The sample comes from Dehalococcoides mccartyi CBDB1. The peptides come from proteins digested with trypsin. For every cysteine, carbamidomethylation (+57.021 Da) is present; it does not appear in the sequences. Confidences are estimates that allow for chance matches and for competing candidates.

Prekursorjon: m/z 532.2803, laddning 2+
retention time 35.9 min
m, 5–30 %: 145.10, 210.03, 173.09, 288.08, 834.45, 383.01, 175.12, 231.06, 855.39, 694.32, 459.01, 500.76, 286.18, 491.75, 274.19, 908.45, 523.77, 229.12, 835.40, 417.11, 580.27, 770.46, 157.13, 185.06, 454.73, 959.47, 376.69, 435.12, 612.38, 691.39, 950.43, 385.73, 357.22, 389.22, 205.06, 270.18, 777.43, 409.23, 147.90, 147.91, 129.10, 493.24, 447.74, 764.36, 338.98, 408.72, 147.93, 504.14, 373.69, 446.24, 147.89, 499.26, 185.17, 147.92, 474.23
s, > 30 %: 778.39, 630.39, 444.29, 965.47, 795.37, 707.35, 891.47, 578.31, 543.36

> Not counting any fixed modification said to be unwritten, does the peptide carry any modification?
No reportable modification.

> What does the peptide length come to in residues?
Residues: 10.

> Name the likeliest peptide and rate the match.
TAIAEGQFAR
Conf.: confident

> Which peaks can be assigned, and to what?
y1 at 175.12, y5 at 578.31, y6 at 707.35, y7 at 778.39, y8 at 891.47, y8^2+ at 446.24, b2 at 173.09, b3 at 286.18, b4 at 357.22, a2 at 145.10, precursor-NH3^2+ at 523.77

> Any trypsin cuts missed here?
Zero missed sites.